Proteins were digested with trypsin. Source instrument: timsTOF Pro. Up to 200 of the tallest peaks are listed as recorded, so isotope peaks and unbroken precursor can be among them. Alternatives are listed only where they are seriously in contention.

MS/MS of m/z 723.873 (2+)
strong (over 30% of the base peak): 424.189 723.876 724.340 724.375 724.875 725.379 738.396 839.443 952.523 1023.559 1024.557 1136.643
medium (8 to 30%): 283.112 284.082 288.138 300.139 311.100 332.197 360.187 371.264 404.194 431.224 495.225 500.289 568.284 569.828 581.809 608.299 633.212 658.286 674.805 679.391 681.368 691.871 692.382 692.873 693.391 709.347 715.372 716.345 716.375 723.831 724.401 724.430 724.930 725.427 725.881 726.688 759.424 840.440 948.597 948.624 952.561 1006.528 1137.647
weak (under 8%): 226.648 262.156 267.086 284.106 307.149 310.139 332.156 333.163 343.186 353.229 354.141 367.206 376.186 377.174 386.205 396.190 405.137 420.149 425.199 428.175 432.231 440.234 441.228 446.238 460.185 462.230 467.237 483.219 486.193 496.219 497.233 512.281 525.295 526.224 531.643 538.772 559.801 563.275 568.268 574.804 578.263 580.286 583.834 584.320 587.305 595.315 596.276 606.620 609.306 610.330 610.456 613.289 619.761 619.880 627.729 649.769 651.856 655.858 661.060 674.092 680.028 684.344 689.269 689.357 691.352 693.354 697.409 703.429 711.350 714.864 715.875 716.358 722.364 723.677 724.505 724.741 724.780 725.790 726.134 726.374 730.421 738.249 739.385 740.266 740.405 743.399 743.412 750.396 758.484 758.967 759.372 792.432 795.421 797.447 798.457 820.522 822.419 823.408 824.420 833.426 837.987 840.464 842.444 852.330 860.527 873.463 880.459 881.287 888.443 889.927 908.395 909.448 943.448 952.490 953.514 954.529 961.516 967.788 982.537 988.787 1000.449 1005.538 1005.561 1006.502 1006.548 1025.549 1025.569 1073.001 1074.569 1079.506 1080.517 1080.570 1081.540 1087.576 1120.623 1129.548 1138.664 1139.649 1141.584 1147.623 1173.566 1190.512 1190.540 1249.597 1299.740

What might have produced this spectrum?
M(ox)YIALTGLQHAGR
Probability correct: 99%

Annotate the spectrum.
a2 = 283.112 | b2 = 311.100 | b3-CH4SO = 360.187 | a3 = 396.190 | b3 = 424.189 | b4-CH4SO = 431.224 | b4-CH4SO isotope = 432.231 | y4 = 440.234 | b4 = 495.225 | y10 2+ = 512.281 | y5 = 568.284 | b5 = 608.299 | b5 isotope = 609.306 | y6 = 681.368 | b6-H2O = 691.352 | parent-CH4SO 2+ = 691.871 | b6 = 709.347 | parent-H2O 2+ = 714.864 | parent-NH3 2+ = 715.372 | parent-NH3 2+ isotope = 715.875 | parent 2+ = 723.876 | parent 2+ isotope = 724.375 | y7 = 738.396 | y8-NH3 = 822.419 | y8 = 839.443 | y8 isotope = 840.440 | y9 = 952.523 | y10-H2O = 1005.538 | y10-NH3 = 1006.528 | y10 = 1023.559 | y10 isotope = 1024.557 | y10 2nd isotope = 1025.569 | b10-CH4SO = 1080.570 | y11 = 1136.643 | y11 isotope = 1137.647

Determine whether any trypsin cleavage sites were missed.
No missed cleavages.

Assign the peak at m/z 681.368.
The peak at m/z 681.368 comes from y6, that is, the last 6 residues (LQHAGR), charge 1+.

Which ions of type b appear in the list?
b2, b3, b4, b5 and b6.